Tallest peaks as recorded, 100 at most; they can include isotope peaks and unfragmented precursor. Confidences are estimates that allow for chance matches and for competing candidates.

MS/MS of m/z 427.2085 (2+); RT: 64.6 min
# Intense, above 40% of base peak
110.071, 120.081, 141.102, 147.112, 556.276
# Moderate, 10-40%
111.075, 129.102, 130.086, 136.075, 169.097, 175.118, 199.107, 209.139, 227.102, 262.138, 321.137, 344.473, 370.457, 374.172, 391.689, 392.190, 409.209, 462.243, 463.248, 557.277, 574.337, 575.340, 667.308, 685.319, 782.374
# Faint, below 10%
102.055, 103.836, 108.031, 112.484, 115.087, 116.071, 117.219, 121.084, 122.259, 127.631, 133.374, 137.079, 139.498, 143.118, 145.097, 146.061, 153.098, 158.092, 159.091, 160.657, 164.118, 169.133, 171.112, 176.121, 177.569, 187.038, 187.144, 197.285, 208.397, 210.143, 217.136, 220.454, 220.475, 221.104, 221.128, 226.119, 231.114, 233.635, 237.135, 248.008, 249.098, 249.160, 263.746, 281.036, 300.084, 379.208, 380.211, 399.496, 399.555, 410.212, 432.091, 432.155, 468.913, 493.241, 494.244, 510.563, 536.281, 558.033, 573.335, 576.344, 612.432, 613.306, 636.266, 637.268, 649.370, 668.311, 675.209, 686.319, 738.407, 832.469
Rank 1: APEFFDK - confident
Modifications: none
Monoisotopic mass: 852.4018 Da
Error: +0.8 ppm
Bonds covered: 6 of 6
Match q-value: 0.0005
Protein: Glycerol-3-phosphate acyltransferase (plsB, P58130)
Position in protein: 747-753
Precursor neutral mass: 852.402 Da
Cleavage: one end was not made by the enzyme
Stretches of unproven order: none
Marked peaks: 147.112: y1, 262.138: y2, 409.209: y3, 556.276: y4, 685.319: y5, 782.374: y6, 391.689: y6^2, 169.097: b2, 129.102: y1-H2O, 130.086: y1-NH3, 667.308: y5-H2O, 141.102: a2, 374.172: PEF internal, 636.266: PEFFD internal, 102.055: immonium E, 120.081: immonium F, 121.084: immonium F isotope, 392.190: y6^2 isotope, 410.212: y3 isotope, 557.277: y4 isotope, 637.268: PEFFD internal isotope, 668.311: y5-H2O isotope, 686.319: y5 isotope

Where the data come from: Conditions of this sample: material: cell-free expression reaction (PURE system); time: 16 h at 37 °C; extract: tryptic digest. The proteins were cleaved with trypsin. Acquisition was done on Q Exactive.